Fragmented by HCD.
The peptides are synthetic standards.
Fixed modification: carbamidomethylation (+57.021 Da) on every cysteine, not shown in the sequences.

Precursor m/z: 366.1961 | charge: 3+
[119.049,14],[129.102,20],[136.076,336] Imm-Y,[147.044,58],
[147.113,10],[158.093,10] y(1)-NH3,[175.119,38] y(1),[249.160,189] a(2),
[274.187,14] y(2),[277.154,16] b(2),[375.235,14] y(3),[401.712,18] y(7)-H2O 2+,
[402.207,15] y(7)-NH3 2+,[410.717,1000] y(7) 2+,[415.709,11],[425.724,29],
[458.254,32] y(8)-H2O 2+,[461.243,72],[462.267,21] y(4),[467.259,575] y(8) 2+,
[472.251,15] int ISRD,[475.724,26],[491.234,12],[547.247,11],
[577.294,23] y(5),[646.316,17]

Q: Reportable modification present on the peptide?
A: No reportable modification.

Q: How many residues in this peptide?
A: 9 residues long.

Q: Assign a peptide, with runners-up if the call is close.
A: YISRDSTVR - confident

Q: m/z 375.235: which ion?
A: The identity of the m/z 375.235 peak is y(3): the last 3 residues (TVR), charge 1+.